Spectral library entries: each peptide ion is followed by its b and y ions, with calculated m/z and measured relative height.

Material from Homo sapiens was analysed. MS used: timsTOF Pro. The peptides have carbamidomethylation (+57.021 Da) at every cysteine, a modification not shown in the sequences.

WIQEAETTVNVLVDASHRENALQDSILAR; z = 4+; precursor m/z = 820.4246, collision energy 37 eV
• 300.171 → 59 (b2)
• 428.229 → 72 (b3)
• 472.324 → 49 (y4)
• 557.272 → 62 (b4)
• 628.309 → 62 (b5)
• 757.352 → 73 (b6)
• 761.908 → 100 (y13²⁺)
• 802.442 → 50 (y7)
• 840.942 → 33 (y15²⁺)
• 858.399 → 52 (b7)
• 898.456 → 98 (y16²⁺)
• 947.990 → 74 (y17²⁺)
• 1004.532 → 52 (y18²⁺)
• 1025.521 → 80 (b18²⁺)
• 1111.088 → 69 (y20²⁺)
• 1172.558 → 49 (b10)
• 1211.146 → 64 (y22²⁺)
• 1261.670 → 30 (y23²⁺)

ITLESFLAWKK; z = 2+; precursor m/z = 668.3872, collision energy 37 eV
• 275.208 → 45 (y2)
• 457.266 → 60 (b4)
• 461.287 → 39 (y3)
• 532.324 → 100 (y4)
• 792.477 → 66 (y6)
• 879.509 → 53 (y7)
• 1008.551 → 52 (y8)
• 1121.635 → 46 (y9)
• 1222.683 → 52 (y10)

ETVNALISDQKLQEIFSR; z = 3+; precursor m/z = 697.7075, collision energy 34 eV
• 409.219 → 53 (y3)
• 628.330 → 61 (b6)
• 632.338 → 100 (y10²⁺)
• 651.346 → 38 (y5)
• 675.854 → 85 (y11²⁺)
• 732.396 → 75 (y12²⁺)
• 779.405 → 33 (y6)
• 788.938 → 95 (y13²⁺)
• 824.457 → 79 (y14²⁺)
• 881.478 → 76 (y15²⁺)
• 892.489 → 39 (y7)
• 931.013 → 60 (y16²⁺)
• 981.536 → 82 (y17²⁺)
• 1020.584 → 7 (y8)
• 1148.642 → 43 (y9)

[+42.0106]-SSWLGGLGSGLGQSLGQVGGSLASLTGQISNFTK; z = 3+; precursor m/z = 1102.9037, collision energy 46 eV
• 395.229 → 87 (y3)
• 403.161 → 62 (b3)
• 573.267 → 74 (b5)
• 598.320 → 100 (y11²⁺)
• 743.372 → 54 (b7)
• 800.394 → 73 (b8)
• 887.426 → 59 (b9)
• 1195.632 → 18 (y11)